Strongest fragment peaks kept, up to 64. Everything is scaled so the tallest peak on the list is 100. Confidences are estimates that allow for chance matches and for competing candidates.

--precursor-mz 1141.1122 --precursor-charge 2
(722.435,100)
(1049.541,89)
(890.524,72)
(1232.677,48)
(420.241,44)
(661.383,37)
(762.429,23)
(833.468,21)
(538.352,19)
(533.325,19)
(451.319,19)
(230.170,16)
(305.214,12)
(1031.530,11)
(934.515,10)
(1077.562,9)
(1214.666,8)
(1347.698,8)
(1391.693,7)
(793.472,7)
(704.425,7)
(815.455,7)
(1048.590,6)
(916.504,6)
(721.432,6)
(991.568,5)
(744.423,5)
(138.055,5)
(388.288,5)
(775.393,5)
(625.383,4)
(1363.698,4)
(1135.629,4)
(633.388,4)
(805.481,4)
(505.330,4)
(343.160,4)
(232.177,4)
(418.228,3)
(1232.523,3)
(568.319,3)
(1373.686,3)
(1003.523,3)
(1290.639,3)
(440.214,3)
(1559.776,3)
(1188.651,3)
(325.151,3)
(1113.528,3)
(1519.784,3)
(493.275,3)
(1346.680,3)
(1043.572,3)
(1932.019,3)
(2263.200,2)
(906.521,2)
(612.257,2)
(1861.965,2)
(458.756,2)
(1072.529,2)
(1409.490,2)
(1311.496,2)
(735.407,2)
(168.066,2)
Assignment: (+304.21)-DLQTATDPSGTPAPSSK(+304.21)
Estimated confidence: 0.99
Not ruled out: n/a
Elemental formula: C85[13C]14H163N21[15N]4O35 | Monoisotopic mass: 2280.2095 Da | Matched intensity: 86% | Cleavages seen: 16 of 16 | Protein: Perilipin-4 (Plin4, O88492) | Residues: 47-63 | Organism: Mus musculus | Neutral mass: 2280.210 Da
Matched peaks: y1 451.319, y2 538.352, y3 625.383, y4 722.435, y5 793.472, y6 890.524, y7 991.568, y8 1048.590, y9 1135.629, y9²⁺ 568.319, y10 1232.677, y11 1347.698, y13 1519.784, y16 1861.965, b1 420.241, b2 533.325, b3 661.383, b4 762.429, b5 833.468, b6 934.515, b7 1049.541, b10 1290.639, b11 1391.693, b13 1559.776, y4-H2O 704.425, y10-H2O 1214.666, b4-H2O 744.423, b5-H2O 815.455, b6-H2O 916.504, b7-H2O 1031.530, b11-H2O 1373.686, a2 505.330, a3 633.388, a6 906.521, a11 1363.698, int. PSGT 343.160, int. PSGTP 440.214, cleaved tag 305.214

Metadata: Biological source: Mus musculus. Conditions of this sample: strain: C57BL/6J; genotype: wild type; mixed in run: ages 6, 15, 24 and 30 months. Protease: trypsin. The spectra were recorded on Orbitrap Fusion Lumos.